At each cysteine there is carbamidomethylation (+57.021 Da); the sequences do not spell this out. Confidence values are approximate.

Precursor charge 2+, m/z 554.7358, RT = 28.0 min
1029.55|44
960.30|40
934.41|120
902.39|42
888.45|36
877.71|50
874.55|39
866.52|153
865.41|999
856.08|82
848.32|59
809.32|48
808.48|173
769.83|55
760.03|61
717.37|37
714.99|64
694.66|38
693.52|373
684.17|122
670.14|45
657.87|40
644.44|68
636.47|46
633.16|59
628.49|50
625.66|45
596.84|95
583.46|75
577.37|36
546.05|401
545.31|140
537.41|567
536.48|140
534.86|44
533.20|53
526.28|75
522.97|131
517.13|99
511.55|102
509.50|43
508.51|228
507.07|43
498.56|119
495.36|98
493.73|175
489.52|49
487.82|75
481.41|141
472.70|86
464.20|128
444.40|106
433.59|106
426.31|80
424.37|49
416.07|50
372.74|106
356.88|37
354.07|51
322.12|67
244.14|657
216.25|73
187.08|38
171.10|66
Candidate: GWGDGQWM[Oxidation]R (secure, 99%)
PTMs: oxidation on M8
Elemental formula: C48H65N15O14S
Share of listed intensity explained: 49%
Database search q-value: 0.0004
Protein: Flavodoxin (CLNEO_22200, A0A136WCU3)
Residues: 87-95
Organism: Anaerotignum neopropionicum
Observed mass: 1107.457 Da
Stretches of unproven order: none
Explained peaks:
216.25: a2
244.14: b2
322.12: y2
416.07: b4
433.59: y7++
508.51: y3
509.50: y3 13C
526.28: y8++
546.05: parent-H2O++
636.47: y4
693.52: y5
694.66: y5 13C
808.48: y6
809.32: y6 13C
848.32: y7-NH3
865.41: y7
866.52: y7 13C
934.41: b8

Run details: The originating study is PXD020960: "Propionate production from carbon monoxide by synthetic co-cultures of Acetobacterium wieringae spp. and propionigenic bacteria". Organisms in this study: Acetobacterium wieringae and Anaerotignum neopropionicum DSM 3847. The study asks how a synthetic co-culture of the carboxydotrophic acetogen Acetobacterium wieringae strain JM and the propionigenic Anaerotignum neopropionicum converts carbon monoxide into propionate. Co-cultures grown on CO with acetate were sampled for proteomics at the acetogenic phase (day 4) and at later propionigenic phases (days 11 and 15); gel lanes were cut into slices and measured separately. Cell pellets lysed in SDS buffer with sonication; 60 µg protein run shortly on SDS-PAGE, lane cut into four slices, reduced, alkylated, in-gel trypsin digested, C18 cleanup; nanoLC C18 reversed phase, LTQ-Orbitrap XL positive mode, data-dependent CID MS/MS, label-free quantitation. Recorded for this sample: strain: Acetobacterium wieringae strain JM + Anaerotignum neopropionicum DSM 3847; material: cell pellet; treatment: carbon monoxide with 20 mM acetate; medium: basal medium with 1 mM formate, 0.1 g/L yeast extract, 20 mM acetate, CO/N2/CO2 (50:30:20) headspace; time: day 15; extract: SDS lysate, in-gel trypsin digest; fraction: gel slice 4. Cleavage enzyme: trypsin. The data were collected using CID fragmentation. Expect fragment mass errors of up to 0.5 m/z.